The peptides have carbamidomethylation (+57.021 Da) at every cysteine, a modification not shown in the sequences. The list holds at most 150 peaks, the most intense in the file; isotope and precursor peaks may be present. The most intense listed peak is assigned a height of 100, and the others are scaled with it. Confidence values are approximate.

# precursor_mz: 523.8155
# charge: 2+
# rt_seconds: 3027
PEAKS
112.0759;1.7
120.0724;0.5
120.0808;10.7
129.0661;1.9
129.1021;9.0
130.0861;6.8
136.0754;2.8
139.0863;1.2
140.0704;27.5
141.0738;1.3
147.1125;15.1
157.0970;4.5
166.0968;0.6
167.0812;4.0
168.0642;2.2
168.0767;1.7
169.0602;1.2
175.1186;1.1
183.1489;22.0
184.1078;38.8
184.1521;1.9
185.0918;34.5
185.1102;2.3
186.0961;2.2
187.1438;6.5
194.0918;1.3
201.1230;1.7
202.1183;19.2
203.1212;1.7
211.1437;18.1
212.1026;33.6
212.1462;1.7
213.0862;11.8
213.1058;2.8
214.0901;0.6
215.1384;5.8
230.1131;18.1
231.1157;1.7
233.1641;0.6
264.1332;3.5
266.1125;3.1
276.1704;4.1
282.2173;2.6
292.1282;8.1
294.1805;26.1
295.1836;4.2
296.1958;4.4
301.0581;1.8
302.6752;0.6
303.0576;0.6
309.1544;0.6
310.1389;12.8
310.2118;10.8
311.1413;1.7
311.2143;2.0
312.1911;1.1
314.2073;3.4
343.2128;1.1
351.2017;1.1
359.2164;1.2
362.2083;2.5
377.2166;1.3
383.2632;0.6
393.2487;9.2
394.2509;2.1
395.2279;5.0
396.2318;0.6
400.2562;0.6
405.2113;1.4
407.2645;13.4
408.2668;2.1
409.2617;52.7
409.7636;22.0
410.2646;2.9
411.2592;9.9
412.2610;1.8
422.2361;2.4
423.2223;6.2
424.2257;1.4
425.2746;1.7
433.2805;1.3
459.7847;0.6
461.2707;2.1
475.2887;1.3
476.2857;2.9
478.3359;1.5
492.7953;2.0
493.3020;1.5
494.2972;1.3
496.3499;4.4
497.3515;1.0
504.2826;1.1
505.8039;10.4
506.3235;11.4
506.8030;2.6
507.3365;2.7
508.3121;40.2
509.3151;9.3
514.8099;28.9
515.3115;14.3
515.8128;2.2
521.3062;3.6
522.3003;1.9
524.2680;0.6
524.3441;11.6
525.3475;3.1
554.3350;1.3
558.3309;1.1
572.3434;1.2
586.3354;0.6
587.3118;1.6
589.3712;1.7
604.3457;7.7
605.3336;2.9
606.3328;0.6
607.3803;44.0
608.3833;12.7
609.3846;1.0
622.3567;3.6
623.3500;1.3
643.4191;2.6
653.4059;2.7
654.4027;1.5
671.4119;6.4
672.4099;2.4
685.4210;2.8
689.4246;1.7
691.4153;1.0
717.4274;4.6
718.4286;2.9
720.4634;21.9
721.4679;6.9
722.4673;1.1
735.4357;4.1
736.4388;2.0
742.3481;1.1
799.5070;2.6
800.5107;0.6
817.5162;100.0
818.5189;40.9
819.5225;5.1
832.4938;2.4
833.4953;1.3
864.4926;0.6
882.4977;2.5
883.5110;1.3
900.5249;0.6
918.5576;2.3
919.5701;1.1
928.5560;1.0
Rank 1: QTPLVTLFK - 99%
Backbone bonds with an ion: 8 of 8; From protein: Pro-opiomelanocortin (POMC, P01189); Protein positions: 247-255; Organism: Homo sapiens; Stretches of unproven order: none
Assigned peaks:
immonium F 120.08
y1-H2O 129.10
y1-NH3 130.09
y1 147.11
int. PL-CO 183.15
int. PL-CO isotope 184.15
int. TL-CO 187.14
int. VT 201.12
a2 202.12
a2 isotope 203.12
int. PL 211.14
b2-H2O 212.10
int. PL isotope 212.15
b2-NH3 213.09
b2-H2O isotope 213.11
b2-NH3 isotope 214.09
int. TL 215.14
b2 230.11
b2 isotope 231.12
y2-H2O 276.17
y2 294.18
y2 isotope 295.18
int. LVT-H2O 296.20
b3-H2O 309.15
b3-NH3 310.14
int. PLV 310.21
b3-NH3 isotope 311.14
int. PLV isotope 311.21
int. TPL 312.19
int. LVT 314.21
int. TLF 362.21
y7-H2O++ 400.26
y3 407.26
y3 isotope 408.27
y7++ 409.26
y7++ isotope 409.76
y7++ 2nd isotope 410.26
int. TPLV 411.26
int. TPLV isotope 412.26
b4-H2O 422.24
b4-NH3 423.22
b4-NH3 isotope 424.23
y8++ 459.78
y4 508.31
y4 isotope 509.32
p-H2O++ 514.81
p-H2O++ isotope 515.31
p-H2O++ 2nd isotope 515.81
b5-H2O 521.31
int. PLVTL 524.34
int. PLVTL isotope 525.35
y5-H2O 589.37
y5 607.38
y5 isotope 608.38
y5 2nd isotope 609.38
b6-H2O 622.36
int. PLVTLF 671.41
int. PLVTLF isotope 672.41
y6 720.46
y6 isotope 721.47
y6 2nd isotope 722.47
b7-H2O 735.44
b7-H2O isotope 736.44
y7-H2O 799.51
y7-H2O isotope 800.51
y7 817.52
y7 isotope 818.52
y7 2nd isotope 819.52
b8 900.52
y8 918.56

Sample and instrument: The sample originates from Homo sapiens. The fragments were produced by HCD.